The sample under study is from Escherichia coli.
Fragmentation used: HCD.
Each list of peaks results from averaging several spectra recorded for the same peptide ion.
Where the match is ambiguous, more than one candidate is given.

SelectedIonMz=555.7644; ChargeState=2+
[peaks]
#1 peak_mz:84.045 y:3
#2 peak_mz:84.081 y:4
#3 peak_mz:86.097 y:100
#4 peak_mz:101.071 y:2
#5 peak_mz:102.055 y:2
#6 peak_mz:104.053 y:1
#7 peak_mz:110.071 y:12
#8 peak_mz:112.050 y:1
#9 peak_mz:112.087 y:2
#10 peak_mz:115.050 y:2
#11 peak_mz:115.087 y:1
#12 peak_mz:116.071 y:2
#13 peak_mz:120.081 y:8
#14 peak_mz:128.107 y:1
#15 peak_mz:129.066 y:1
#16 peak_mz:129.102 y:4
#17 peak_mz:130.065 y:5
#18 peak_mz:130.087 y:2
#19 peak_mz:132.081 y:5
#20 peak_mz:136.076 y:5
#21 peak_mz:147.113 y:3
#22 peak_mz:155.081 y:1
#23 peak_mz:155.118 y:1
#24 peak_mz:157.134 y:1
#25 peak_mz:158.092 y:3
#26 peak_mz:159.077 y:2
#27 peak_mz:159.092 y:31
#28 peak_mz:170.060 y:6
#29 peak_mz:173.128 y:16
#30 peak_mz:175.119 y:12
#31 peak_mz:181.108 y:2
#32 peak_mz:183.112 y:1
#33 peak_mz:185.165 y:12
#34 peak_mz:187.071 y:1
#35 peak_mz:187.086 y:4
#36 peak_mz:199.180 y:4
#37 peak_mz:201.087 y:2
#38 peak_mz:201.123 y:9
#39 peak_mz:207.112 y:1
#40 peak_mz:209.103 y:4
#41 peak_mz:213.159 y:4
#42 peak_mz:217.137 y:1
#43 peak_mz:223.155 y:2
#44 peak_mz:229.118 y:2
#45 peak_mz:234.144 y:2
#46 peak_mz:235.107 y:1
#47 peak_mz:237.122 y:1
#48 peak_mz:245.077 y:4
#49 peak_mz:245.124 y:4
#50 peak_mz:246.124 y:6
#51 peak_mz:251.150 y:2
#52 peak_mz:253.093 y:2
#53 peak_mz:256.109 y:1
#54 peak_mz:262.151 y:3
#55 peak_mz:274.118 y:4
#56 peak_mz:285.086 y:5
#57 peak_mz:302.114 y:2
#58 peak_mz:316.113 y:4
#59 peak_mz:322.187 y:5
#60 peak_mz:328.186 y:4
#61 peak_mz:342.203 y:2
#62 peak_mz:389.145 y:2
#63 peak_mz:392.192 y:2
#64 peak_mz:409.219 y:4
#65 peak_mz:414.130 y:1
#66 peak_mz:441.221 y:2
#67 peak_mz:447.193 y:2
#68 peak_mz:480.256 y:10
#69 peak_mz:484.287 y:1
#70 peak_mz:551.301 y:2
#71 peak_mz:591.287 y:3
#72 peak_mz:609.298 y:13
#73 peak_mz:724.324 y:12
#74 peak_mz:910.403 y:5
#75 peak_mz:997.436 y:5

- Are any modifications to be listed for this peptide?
  Nope.

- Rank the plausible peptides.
  - ISWDEAFSR: very high

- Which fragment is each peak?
  175.119 is y_1 | 262.151 is y_2 | 409.219 is y_3 | 480.256 is y_4 | 609.298 is y_5 | 724.324 is y_6 | 910.403 is y_7 | 997.436 is y_8 | 201.123 is b_2 | 158.092 is y_1-NH3 | 245.124 is y_2-NH3 | 392.192 is y_3-NH3 | 591.287 is y_5-H2O | 447.193 is y_7-NH3^2+ | 183.112 is b_2-H2O | 173.128 is a_2 | 201.087 is EA internal | 207.112 is FS-CO internal | 235.107 is FS internal | 245.077 is DE internal | 246.124 is SW-CO internal | 256.109 is SW-H2O internal | 274.118 is SW internal | 302.114 is WD internal | 316.113 is DEA internal | 389.145 is SWD internal | 84.045 is immonium E-H2O | 86.097 is immonium L/I | 102.055 is immonium E | 112.087 is immonium R-NH3 | 120.081 is immonium F | 159.092 is immonium W

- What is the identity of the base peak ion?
  The signal at m/z 86.097 is annotated immonium L/I: the immonium ion of leucine or isoleucine.

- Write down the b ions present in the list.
  b2.

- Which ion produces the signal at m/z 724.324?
  m/z 724.324 corresponds to y_6, i.e. the last 6 residues (DEAFSR), charge 1+.